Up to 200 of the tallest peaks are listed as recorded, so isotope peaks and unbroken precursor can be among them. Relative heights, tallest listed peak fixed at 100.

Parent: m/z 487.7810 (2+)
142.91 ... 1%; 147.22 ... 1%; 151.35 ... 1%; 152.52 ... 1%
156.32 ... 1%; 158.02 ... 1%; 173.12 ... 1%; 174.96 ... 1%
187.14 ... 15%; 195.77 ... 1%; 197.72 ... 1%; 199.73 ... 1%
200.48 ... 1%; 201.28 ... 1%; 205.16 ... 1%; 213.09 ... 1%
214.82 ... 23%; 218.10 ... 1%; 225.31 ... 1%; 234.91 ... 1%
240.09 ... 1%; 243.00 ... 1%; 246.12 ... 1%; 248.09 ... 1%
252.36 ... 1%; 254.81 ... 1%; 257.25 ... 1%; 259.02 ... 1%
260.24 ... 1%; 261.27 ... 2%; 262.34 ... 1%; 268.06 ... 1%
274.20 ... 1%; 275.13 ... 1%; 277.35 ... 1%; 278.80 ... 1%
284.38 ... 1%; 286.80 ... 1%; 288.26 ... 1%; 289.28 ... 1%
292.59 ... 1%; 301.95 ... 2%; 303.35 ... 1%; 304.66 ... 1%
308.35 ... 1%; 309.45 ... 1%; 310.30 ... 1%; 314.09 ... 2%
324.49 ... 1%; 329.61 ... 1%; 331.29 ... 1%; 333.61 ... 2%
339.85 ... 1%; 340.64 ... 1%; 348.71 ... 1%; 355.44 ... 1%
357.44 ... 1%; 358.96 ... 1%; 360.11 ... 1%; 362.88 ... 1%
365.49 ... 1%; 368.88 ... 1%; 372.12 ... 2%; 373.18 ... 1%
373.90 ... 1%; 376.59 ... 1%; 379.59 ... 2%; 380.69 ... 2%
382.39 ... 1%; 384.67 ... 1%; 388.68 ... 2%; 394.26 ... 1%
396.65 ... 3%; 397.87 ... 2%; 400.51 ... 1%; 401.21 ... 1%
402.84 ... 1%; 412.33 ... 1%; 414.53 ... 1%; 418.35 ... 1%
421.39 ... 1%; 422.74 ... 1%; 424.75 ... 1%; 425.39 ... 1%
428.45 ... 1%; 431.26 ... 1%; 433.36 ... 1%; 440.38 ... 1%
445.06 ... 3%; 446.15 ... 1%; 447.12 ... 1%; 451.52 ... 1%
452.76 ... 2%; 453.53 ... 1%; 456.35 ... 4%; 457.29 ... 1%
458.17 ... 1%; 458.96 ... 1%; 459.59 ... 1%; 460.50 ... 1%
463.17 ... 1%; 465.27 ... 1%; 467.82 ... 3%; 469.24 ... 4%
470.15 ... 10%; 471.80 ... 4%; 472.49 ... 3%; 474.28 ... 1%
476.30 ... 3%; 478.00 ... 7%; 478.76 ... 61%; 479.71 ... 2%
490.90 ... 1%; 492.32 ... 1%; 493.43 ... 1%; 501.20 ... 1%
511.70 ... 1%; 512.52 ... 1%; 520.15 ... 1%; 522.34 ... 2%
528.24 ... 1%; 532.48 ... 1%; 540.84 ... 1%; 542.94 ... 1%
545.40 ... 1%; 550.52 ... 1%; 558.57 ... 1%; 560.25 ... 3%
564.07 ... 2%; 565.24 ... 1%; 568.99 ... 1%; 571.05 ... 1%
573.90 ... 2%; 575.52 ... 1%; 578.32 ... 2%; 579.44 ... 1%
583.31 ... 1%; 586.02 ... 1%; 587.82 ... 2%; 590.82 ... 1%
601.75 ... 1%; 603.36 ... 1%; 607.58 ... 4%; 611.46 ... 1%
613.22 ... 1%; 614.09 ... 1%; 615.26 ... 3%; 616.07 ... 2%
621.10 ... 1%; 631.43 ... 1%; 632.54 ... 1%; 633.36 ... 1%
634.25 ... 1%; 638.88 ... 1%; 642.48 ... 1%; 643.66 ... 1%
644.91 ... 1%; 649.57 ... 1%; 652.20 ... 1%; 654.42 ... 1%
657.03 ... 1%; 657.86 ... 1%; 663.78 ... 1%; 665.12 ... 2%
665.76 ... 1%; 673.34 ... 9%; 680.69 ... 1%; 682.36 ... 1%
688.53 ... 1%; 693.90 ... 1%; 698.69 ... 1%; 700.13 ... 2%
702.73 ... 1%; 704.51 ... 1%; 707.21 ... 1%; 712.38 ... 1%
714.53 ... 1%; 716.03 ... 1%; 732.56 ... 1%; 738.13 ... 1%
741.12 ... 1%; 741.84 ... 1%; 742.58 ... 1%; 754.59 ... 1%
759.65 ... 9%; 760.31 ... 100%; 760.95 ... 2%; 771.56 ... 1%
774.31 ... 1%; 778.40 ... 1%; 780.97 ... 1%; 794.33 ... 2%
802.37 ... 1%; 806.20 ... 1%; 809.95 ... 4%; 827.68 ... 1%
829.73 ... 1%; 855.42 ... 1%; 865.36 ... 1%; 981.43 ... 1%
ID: TLSIDAVQK - very strong
PTMs: none | Elemental formula: C42H75N11O15 | Monoisotopic mass: 973.5444 Da | Error: +3.1 ppm | Cleavages seen: 5 of 8 | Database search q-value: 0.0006 | Protein: Transketolase (C8U37_12017, A0A2T5ID67) | Residues: 15-23 | Taxon: Trichococcus patagoniensis | Precursor neutral mass: 973.547 Da | Order not shown by the fragments: T1-L2, A6-V7, Q8-K9
Labelled peaks: 760.31: y7; 478.76: precursor-H2O++; 214.82: b2; 187.14: a2; 673.34: y6; 560.25: y5; 445.06: y4; 700.13: b7; 301.95: b3; 446.15: y4 isotope

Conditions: Organism(s): Trichococcus patagoniensis. Sample conditions: strain: DSM 18806T; material: cells; treatment: growth at 0 °C; extract: French press lysate, in-gel tryptic digest; fraction: gel slice b. The proteins were cleaved with trypsin. For these measurements the instrument was LTQ Orbitrap and fragmentation was done by CID. Fragment tolerance: 0.5 m/z.